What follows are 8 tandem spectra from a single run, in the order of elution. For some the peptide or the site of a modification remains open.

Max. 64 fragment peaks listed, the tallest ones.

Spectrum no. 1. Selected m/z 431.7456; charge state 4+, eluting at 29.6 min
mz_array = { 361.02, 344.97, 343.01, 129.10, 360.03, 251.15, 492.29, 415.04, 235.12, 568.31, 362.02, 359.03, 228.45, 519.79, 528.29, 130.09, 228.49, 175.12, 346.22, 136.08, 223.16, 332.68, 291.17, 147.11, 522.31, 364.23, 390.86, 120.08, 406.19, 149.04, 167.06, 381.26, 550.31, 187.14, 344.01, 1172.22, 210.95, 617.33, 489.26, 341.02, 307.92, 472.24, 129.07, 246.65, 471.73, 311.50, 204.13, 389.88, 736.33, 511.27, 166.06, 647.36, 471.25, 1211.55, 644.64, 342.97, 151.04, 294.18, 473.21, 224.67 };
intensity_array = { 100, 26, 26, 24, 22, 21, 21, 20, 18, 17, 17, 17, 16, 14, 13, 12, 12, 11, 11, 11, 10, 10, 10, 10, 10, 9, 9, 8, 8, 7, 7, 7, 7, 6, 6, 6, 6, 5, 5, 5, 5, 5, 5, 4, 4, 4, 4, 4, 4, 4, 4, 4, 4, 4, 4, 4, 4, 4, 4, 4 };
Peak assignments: [(147.11, "y_1"), (204.13, "y_2"), (291.17, "y_3"), (489.26, "y_5"), (617.33, "y_6"), (519.79, "y_10^2"), (568.31, "y_11^2"), (251.15, "b_2"), (364.23, "b_3"), (492.29, "b_4"), (246.65, "b_4^2"), (129.10, "y_1-H2O"), (130.09, "y_1-NH3"), (472.24, "y_5-NH3"), (511.27, "y_10-NH3^2"), (346.22, "b_3-H2O"), (223.16, "a_2"), (550.31, "int PRPAQ"), (647.36, "int PPRPAQ")]
Potential peptides:
- HLLQPPPRPAQPTSGK 99%
Calculated mass: 1722.9529 Da; Intensity explained: 30%; Bond coverage: 10 of 15; Residues whose order the peaks leave open: H1-L2, P7-A10, P12-T13

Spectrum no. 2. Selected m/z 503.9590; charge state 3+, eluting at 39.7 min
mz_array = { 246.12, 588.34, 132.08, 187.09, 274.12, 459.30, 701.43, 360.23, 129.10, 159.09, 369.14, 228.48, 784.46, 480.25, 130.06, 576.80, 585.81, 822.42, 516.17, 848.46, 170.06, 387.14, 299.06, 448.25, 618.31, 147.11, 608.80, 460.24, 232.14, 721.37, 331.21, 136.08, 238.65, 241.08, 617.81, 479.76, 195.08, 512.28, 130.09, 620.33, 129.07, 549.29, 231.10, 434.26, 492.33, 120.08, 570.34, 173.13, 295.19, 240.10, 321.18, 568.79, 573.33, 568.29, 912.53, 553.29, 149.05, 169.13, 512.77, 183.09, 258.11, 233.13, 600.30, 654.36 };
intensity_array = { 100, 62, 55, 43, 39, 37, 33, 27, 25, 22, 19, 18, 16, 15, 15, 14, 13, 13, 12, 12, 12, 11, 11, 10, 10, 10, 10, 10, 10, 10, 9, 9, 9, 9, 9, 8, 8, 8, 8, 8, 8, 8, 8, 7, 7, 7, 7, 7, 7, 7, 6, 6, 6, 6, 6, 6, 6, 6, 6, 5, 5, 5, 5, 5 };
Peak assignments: [(147.11, "y_1"), (321.18, "y_3"), (434.26, "y_4"), (549.29, "y_5"), (620.33, "y_6"), (721.37, "y_7"), (822.42, "y_8"), (492.33, "b_4"), (295.19, "b_5^2"), (129.10, "y_1-H2O"), (130.09, "y_1-NH3")]
Potential peptides:
- KHLLPVTTADLSSK 90%
Calculated mass: 1508.8562 Da; Intensity explained: 12%; Bond coverage: 9 of 13; Residues whose order the peaks leave open: K1-L4
Apparently also in the isolation window: SWEEQM[Oxidation]IEVGRK (3+, m/z 503.24): b_2 274.12, y_3 360.23, y_4 459.30, y_5 588.34, y_6 701.43, y_7 848.46

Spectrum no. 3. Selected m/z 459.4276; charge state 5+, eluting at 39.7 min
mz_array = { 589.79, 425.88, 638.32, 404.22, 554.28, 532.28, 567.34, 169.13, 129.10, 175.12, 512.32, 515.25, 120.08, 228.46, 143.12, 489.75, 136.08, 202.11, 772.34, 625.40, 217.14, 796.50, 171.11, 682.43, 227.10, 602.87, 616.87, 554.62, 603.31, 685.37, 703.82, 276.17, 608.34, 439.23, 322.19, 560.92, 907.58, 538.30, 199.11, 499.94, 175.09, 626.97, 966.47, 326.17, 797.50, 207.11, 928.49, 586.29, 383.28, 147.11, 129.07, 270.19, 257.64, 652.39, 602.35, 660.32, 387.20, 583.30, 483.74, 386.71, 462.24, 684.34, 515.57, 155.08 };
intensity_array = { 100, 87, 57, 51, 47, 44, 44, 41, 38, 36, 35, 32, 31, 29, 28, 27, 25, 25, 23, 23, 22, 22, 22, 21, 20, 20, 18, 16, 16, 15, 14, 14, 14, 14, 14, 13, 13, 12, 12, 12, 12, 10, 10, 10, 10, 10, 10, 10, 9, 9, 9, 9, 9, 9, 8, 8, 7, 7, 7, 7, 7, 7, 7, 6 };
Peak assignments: [(175.12, "y_1"), (439.23, "y_3"), (538.30, "y_4"), (685.37, "y_5"), (966.47, "y_8"), (483.74, "y_8^2"), (703.82, "y_12^2"), (772.34, "y_13^2"), (560.92, "y_14^3"), (626.97, "y_16^3"), (217.14, "a_2"), (120.08, "Imm-F"), (136.08, "Imm-Y")]
Potential peptides:
- LMAVVVHHGDMHSGHFVTYR 90%
Calculated mass: 2292.1044 Da; Intensity explained: 17%; Bond coverage: 9 of 19; Residues whose order the peaks leave open: L1-V4, G9-H12, S13-H15, T18-Y19

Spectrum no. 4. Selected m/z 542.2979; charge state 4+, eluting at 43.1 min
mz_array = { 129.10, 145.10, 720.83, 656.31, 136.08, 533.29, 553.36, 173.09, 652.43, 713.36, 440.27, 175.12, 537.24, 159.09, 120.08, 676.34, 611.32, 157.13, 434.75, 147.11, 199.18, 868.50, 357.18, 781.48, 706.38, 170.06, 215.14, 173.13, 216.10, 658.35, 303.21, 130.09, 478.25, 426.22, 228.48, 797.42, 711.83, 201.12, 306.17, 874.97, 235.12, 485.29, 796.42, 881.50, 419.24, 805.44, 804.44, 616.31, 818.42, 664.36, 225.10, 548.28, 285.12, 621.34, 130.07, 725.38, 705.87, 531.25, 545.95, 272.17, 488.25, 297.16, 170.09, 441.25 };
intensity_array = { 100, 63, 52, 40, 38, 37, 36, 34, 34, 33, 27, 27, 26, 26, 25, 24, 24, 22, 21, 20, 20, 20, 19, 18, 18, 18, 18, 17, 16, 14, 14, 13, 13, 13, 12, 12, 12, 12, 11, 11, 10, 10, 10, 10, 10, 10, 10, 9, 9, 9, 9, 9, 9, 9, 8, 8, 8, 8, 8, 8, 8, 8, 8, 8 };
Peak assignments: [(175.12, "y_1"), (611.32, "y_5"), (306.17, "y_5^2"), (297.16, "y_5-H2O^2"), (881.50, "b_8-H2O"), (441.25, "b_8-H2O^2"), (136.08, "Imm-Y")]
Potential peptides:
- KLLISDTQHYGVTVPHTTR 60%
- another sequence or form 40%

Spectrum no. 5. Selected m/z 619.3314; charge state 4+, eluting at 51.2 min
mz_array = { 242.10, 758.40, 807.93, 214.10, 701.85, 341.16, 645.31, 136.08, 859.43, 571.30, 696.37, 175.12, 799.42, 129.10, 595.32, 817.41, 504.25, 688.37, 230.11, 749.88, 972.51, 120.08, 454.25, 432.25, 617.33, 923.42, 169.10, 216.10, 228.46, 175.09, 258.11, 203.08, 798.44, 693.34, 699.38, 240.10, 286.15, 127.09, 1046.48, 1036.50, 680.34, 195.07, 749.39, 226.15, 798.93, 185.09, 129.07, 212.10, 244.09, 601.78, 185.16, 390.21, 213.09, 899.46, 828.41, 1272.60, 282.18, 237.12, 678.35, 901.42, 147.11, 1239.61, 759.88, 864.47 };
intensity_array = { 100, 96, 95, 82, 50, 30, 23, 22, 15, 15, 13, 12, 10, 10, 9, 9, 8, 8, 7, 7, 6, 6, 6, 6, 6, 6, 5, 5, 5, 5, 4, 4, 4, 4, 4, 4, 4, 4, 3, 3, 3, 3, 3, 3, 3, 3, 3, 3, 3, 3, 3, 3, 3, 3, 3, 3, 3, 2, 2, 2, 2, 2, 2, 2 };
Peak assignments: [(175.12, "y_1"), (432.25, "y_4"), (595.32, "y_5"), (696.37, "y_6"), (859.43, "y_7"), (972.51, "y_8"), (258.11, "b_2"), (678.35, "y_6-H2O"), (240.10, "b_2-H2O"), (230.11, "a_2"), (136.08, "Imm-Y")]
Potential peptides:
- QEPSPKPNNKTPAILYTYSGLR 90%
Calculated mass: 2473.2965 Da; Intensity explained: 13%; Bond coverage: 7 of 21; Residues whose order the peaks leave open: Q1-E2, P3-I14, S19-L21

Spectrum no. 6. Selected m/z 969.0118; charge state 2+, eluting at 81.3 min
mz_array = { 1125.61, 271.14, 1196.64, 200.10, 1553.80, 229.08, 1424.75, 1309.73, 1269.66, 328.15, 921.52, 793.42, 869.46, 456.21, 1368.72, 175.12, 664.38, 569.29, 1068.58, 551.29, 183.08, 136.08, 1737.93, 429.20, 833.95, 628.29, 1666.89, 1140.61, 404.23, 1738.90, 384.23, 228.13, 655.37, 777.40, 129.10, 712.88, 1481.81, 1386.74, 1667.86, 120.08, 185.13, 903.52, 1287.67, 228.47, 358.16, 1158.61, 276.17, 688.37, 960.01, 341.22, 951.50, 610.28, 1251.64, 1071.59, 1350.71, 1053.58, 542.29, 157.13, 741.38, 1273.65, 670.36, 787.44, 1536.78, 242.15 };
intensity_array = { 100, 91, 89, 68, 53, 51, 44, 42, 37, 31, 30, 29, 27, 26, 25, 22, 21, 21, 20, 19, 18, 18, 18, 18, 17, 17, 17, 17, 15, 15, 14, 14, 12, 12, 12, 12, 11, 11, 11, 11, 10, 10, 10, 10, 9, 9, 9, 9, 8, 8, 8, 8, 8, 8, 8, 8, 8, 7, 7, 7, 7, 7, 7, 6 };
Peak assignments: [(175.12, "y_1"), (276.17, "y_2"), (404.23, "y_3"), (551.29, "y_4"), (664.38, "y_5"), (793.42, "y_6"), (921.52, "y_7"), (1068.58, "y_8"), (1125.61, "y_9"), (1196.64, "y_10"), (1309.73, "y_11"), (655.37, "y_11^2"), (1424.75, "y_12"), (712.88, "y_12^2"), (1553.80, "y_13"), (777.40, "y_13^2"), (1666.89, "y_14"), (833.95, "y_14^2"), (1737.93, "y_15"), (869.46, "y_15^2"), (200.10, "b_2"), (271.14, "b_3"), (384.23, "b_4"), (628.29, "b_6"), (741.38, "b_7"), (1273.65, "b_12"), (1386.74, "b_13"), (1536.78, "y_13-NH3"), (183.08, "b_2-NH3"), (610.28, "b_6-H2O"), (1368.72, "b_13-H2O"), (960.01, "precursor-H2O^2"), (157.13, "int AL-CO"), (185.13, "int AL"), (242.15, "int LAG"), (358.16, "int LED"), (429.20, "int ALED"), (120.08, "Imm-F")]
Potential peptides:
- AQALEDLAGFKELFQTR 99%
Calculated mass: 1936.0054 Da; Intensity explained: 71%; Bond coverage: 15 of 16; Residues whose order the peaks leave open: A1-Q2

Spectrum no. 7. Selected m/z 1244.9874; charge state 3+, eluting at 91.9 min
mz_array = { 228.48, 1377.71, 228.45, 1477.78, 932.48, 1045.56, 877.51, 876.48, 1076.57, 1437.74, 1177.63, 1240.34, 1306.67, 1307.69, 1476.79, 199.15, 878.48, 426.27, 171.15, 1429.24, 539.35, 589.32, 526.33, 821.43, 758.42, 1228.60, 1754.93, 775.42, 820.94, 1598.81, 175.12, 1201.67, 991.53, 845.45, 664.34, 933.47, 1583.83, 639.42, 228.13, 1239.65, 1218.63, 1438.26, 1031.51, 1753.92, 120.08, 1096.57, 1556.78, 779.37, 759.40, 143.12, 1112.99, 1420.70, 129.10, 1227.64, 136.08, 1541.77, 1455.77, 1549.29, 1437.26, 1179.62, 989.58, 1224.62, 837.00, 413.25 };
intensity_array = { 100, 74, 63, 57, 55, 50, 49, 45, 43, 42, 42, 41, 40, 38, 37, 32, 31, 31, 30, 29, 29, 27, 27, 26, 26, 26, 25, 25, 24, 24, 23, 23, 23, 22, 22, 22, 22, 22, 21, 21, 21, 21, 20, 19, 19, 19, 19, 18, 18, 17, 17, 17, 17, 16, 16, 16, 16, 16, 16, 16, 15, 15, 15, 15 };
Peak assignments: [(589.32, "y_5"), (775.42, "y_7"), (876.48, "y_8"), (1076.57, "y_10"), (1177.63, "y_11"), (1306.67, "y_12"), (1377.71, "y_13"), (1476.79, "y_14"), (199.15, "b_2"), (426.27, "b_4"), (539.35, "b_5"), (1583.83, "b_14"), (820.94, "b_15^2"), (1753.92, "b_16"), (1429.24, "b_27^2"), (129.10, "y_1-H2O"), (877.51, "b_8-H2O"), (1437.74, "b_13-NH3"), (1420.70, "b_27-NH3^2"), (171.15, "a_2"), (1477.78, "y_14 iso1"), (1754.93, "b_16 iso1")]
Potential peptides:
- VVLNILQDSNRTTEGITSDSLVAETSITSVEELAK 90%
Calculated mass: 3731.9317 Da; Intensity explained: 42%; Bond coverage: 14 of 34; Residues whose order the peaks leave open: L3-N4, L6-E14, T17-L21, S26-I27, S29-V30, E31-K35

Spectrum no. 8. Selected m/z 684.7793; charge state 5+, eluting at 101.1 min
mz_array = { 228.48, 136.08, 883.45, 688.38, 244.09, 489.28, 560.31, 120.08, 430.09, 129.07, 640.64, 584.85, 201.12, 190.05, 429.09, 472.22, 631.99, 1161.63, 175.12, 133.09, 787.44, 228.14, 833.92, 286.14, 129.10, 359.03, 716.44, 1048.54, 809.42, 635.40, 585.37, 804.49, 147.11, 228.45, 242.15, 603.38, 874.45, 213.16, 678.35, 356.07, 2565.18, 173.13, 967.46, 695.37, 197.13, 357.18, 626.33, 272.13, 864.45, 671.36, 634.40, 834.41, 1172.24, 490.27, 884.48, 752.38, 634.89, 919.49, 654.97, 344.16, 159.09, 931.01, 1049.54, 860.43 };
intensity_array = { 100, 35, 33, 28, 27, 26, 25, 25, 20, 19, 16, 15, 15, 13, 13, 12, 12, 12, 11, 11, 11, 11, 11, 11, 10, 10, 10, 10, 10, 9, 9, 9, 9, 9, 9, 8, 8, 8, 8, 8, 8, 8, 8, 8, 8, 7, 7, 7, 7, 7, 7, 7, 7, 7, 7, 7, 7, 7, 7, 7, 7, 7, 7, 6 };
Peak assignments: [(147.11, "y_1"), (919.49, "y_7"), (1048.54, "y_8"), (1161.63, "y_9"), (695.37, "y_11^2"), (809.42, "y_13^2"), (129.10, "b_2^2"), (584.85, "b_11^2"), (634.40, "b_12^2"), (787.44, "y_6-NH3"), (864.45, "y_14-H2O^2"), (136.08, "Imm-Y"), (159.09, "Imm-W")]
Potential peptides:
- KKPVVVSGPYIVYMLQDLDILEDWTTIRK 90%
Calculated mass: 3418.8574 Da; Intensity explained: 18%; Bond coverage: 9 of 28; Residues whose order the peaks leave open: P3-I11, Y13-Q16, D17-L18, D19-I20, D23-R28

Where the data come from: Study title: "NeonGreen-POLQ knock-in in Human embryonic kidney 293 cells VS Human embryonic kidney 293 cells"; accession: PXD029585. The biological source of the sample is Homo sapiens. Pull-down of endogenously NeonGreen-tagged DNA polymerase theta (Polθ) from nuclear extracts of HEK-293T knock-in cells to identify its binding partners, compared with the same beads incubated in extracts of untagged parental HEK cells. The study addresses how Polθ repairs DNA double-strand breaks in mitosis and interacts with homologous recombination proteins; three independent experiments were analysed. The sample: strain: HEK-293T; material: nuclear extract; extract: mNeonGreen-Trap immunoprecipitation. For digestion, trypsin was used. These are HCD spectra acquired on Orbitrap Exploris 480.